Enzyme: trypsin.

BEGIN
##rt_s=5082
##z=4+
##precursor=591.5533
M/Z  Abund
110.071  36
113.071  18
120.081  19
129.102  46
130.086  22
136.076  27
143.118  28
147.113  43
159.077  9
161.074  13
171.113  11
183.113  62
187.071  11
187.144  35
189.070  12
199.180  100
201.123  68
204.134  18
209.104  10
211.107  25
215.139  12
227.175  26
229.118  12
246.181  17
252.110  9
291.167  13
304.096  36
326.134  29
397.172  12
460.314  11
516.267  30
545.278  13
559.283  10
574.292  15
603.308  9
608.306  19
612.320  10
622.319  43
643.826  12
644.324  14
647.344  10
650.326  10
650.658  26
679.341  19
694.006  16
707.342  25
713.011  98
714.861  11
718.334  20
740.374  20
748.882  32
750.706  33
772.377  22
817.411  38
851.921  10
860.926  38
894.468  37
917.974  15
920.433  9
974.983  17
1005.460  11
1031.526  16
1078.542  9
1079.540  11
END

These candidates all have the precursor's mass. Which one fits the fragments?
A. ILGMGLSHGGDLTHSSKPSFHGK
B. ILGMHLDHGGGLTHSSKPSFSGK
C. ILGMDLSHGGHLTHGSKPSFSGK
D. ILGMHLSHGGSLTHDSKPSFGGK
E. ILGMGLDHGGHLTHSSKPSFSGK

C, ILGMDLSHGGHLTHGSKPSFSGK.

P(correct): 99%
Fragment assignments: y1+ = 147.113, y2+ = 204.134, y3+ = 291.167, y6+ = 622.319, y9+ = 894.468, y10+ = 1031.526, y10++ = 516.267, y15++ = 748.882, y16++ = 817.411, y16+++ = 545.278, y17++ = 860.926, y17+++ = 574.292, y19++ = 974.983, y19+++ = 650.326, y20+++ = 694.006, y21+++ = 713.011, y22+++ = 750.706, b2+ = 227.175, y1-H2O+ = 129.102, y1-NH3+ = 130.086, y4-NH3++ = 211.107, y15-NH3++ = 740.374, y17-H2O++ = 851.921, a2+ = 199.180, internal LG-CO = 143.118, internal GM-CO = 161.074, internal LG = 171.113, internal LS-H2O = 183.113, internal LT-CO = 187.144, internal GM = 189.070, internal LS = 201.123, internal LT = 215.139, internal DL = 229.118, internal HGG = 252.110, internal GMD = 304.096, imm(H) = 110.071, imm(F) = 120.081